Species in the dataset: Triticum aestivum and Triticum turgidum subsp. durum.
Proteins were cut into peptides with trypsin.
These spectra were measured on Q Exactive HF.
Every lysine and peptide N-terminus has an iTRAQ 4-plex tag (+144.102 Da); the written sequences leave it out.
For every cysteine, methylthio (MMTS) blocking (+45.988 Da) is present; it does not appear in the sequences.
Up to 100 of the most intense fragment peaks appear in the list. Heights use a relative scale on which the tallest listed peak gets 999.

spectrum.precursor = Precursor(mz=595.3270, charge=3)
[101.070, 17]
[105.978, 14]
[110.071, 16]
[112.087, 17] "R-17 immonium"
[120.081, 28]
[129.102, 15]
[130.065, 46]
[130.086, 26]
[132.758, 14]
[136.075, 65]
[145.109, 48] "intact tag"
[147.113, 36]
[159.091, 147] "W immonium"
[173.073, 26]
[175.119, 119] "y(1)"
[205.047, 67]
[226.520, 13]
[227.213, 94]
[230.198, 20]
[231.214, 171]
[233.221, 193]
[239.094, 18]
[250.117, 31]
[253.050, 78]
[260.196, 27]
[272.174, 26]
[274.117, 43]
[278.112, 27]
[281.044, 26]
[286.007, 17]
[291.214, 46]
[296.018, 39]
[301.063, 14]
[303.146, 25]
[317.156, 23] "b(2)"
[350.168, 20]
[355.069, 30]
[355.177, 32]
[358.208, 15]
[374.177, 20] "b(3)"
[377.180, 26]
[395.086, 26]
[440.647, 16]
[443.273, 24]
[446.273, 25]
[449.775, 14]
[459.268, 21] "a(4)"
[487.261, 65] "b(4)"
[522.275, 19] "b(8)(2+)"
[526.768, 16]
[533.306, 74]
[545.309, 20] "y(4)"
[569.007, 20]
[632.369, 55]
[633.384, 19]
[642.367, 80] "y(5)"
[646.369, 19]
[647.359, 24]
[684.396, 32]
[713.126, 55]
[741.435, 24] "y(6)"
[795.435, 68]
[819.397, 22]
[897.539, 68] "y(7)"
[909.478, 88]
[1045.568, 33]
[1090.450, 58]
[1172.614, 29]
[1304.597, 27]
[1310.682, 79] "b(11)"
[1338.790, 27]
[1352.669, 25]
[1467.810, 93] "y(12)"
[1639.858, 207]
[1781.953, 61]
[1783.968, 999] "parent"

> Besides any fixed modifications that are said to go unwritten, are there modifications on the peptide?
None.

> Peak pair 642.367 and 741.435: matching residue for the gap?
The gap amounts to 99.068; the matching residue is valine (V) at residue mass 99.068.

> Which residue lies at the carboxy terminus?
Arginine, symbol R.

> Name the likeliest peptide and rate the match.
GDGLWVDRVPAWIR - very strong

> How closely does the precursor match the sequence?
The m/z should be 595.3290 in theory, so the error is -3.3 ppm.

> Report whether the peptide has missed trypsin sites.
Yes, 1; the enzyme did not cut after R8.

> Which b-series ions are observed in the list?
b2, b3, b4, b8 and b11.